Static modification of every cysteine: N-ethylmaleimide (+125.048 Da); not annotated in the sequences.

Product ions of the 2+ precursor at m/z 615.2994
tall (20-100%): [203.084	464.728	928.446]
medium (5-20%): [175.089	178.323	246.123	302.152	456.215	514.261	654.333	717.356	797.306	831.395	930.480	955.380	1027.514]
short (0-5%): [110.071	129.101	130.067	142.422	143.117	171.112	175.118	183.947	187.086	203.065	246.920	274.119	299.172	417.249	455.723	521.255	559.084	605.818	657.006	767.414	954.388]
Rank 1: MAVPNGQDLER
Probability: 0.99
Intensity explained: 70% | Cleavages seen: 6 of 10 | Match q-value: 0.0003 | Precursor neutral mass: 1228.584 Da | Order not fixed by the main ion series: M1-A2, G6-D8, L9-E10
Assigned peaks: 928.446 (y8), 464.728 (y8++), 203.084 (b2), 175.089 (a2), 831.395 (y7), 302.152 (b3), 456.215 (y8-NH3++), 717.356 (y6), 514.261 (y9++), 1027.514 (y9), 175.118 (y1), 455.723 (y8-H2O++), 417.249 (y3)
Likely interfering peptide: GLQYLVENHR/2 at m/z 614.82, with 171.112 (b2), 299.172 (b3), 654.333 (y5), 767.414 (y6), 930.480 (y7)

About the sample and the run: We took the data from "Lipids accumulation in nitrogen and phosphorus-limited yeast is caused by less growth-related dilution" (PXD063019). The study covers Yarrowia lipolytica and Rhodotorula toruloides. Sample details: strain: IFO0880; material: cells; method: label-free data-dependent acquisition, Orbitrap Fusion Lumos. Enzyme used for proteolysis: trypsin. Ions fragmented via HCD.